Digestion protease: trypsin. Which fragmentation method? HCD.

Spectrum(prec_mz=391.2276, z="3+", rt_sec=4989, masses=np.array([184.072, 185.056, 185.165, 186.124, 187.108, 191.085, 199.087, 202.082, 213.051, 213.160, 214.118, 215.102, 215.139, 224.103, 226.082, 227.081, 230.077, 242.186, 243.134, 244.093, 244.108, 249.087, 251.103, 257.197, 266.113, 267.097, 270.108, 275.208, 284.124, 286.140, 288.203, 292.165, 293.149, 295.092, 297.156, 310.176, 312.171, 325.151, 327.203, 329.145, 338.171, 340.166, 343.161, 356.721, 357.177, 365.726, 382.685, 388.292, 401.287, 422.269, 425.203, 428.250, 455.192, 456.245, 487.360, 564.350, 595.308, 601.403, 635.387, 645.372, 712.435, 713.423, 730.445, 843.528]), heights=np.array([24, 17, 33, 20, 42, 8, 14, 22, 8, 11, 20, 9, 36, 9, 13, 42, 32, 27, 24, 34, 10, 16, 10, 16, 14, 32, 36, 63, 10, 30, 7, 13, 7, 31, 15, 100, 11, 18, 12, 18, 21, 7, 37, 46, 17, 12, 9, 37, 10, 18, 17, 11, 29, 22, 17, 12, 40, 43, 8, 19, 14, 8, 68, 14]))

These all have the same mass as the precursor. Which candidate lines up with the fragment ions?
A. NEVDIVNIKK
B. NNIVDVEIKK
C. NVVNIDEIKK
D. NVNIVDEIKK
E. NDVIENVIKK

NDVIENVIKK, labeled E.

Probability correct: 0.99
Interpreted peaks: 275.208 (y2); 388.292 (y3); 487.360 (y4); 601.403 (y5); 730.445 (y6); 365.726 (y6++); 843.528 (y7); 422.269 (y7++); 230.077 (b2); 329.145 (b3); 257.197 (y2-H2O); 712.435 (y6-H2O); 713.423 (y6-NH3); 356.721 (y6-H2O++); 213.051 (b2-NH3); 425.203 (b4-NH3); 202.082 (a2); 325.151 (int. ENV-H2O); 327.203 (int. NVI); 343.161 (int. ENV); 357.177 (int. IEN); 456.245 (int. VIEN)